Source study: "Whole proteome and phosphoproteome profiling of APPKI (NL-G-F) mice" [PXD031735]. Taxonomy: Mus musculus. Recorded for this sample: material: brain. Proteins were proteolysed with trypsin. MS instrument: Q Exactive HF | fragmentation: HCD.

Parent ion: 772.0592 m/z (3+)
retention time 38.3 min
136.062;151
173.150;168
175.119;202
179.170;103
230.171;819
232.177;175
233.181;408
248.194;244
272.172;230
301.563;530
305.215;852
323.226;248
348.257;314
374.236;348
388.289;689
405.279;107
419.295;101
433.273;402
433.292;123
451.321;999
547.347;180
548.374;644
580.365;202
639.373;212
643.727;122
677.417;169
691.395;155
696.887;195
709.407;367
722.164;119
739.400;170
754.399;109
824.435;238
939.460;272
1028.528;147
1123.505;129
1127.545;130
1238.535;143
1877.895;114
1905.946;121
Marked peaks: {"451.32": "y1 +K(+304.21)", "580.37": "y2 +E", "709.41": "y3 +E", "824.44": "y4 +D", "939.46": "y5 +D", "433.27": "b1 +(+304.21)-Q", "433.29": "b2++ +K(+304.21)", "547.35": "b4++ +ID", "691.40": "y3-H2O", "1123.51": "y7-H3PO4", "1238.54": "y8-H3PO4", "639.37": "b6-H3PO4++", "696.89": "b7-H3PO4++", "754.40": "b8-H3PO4++", "405.28": "a1", "739.40": "parent-H3PO4+++", "305.22": "intact tag"}
Possible sequences:
  (+304.21)-QK(+304.21)IDS(+79.97)DDDEEK(+304.21), near certain, 99%
PTMs: a TMTpro tag on the N-terminus, a TMTpro tag on K2, phosphorylation on S5 and a TMTpro tag on K11; Monoisotopic mass: 2313.1559 Da; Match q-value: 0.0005; From protein: Protein IWS1 homolog (Iws1, Q8C1D8); Residues: 317-327; Organism: Mus musculus; Precursor neutral mass: 2313.156 Da